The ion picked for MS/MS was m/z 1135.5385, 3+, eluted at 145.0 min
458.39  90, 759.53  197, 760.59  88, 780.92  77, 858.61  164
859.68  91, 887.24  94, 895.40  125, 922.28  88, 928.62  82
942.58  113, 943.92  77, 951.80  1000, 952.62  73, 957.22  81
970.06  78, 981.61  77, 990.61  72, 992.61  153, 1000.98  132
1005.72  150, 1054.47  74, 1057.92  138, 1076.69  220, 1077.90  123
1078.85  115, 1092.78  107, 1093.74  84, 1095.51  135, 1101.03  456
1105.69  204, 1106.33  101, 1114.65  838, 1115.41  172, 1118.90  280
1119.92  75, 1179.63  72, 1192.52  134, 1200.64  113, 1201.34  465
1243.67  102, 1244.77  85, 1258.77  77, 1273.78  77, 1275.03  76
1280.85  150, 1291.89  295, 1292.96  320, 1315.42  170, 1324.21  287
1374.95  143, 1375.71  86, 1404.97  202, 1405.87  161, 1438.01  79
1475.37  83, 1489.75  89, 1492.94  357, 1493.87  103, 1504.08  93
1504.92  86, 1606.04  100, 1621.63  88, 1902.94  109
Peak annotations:
458.39  y4
759.53  y7
858.61  y8
1005.72  y9
1076.69  y10
1291.89  y12
1404.97  y13
1504.08  y14
1114.65  b10
1243.67  b11
1374.95  b12
1489.75  b13
780.92  b14²⁺
1000.98  b18²⁺
1057.92  b19²⁺
1101.03  b20²⁺
1200.64  b22²⁺
1273.78  y12-H2O
942.58  b17-H2O²⁺
951.80  b17²⁺ or b9
760.59  y7+i
859.68  y8+i
1244.77  b11+i
1405.87  y13+i
1504.92  y14+i
Top hit: (+43.01)-SAIANAEHNYEMDANNLVISQAFVDEGPTLK
Estimated confidence: 55%
Other contenders: nothing close
Measured neutral mass: 3403.594 Da

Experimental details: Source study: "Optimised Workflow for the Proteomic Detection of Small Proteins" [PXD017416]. The material is from Bacillus subtilis subsp. subtilis str. 168. Experimental condition: strain: 168 trp+; material: cells; extract: Lys-C digest; method: LTQ Orbitrap Elite, CID. Fragmentation technique: CID. Fragment masses are of low resolution, good to about 0.5 m/z.